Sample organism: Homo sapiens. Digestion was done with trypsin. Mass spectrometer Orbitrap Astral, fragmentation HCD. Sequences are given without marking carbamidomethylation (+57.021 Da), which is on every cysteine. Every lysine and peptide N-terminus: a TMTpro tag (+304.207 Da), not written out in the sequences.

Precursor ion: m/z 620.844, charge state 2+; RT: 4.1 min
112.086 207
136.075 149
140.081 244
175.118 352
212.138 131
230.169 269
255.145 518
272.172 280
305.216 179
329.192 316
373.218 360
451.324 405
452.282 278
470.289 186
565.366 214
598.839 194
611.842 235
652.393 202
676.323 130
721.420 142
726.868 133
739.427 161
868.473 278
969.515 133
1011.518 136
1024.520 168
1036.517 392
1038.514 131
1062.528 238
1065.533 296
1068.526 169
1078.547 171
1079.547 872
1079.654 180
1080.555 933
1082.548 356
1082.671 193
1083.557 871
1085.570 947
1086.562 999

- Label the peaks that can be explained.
  - 255.145: y2-17
- 373.218: y3
- 175.118: y1
- 272.172: y2
- 452.282: b1
- 868.473: b5
- 611.842: parent-18^2
- 565.366: b2
- 112.086: imm. R-17
- 652.393: b3
- 305.216: cleaved tag
- 739.427: b4
- 721.420: b4-18
- 969.515: b6
- 676.323: y6

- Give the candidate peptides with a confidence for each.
  FLSSETPR
Reliability: 99%

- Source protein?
  Malonate--CoA ligase ACSF3, mitochondrial (ACSF3, Q4G176), residues 279 to 286.

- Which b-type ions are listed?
  b1, b2, b3, b4, b5 and b6.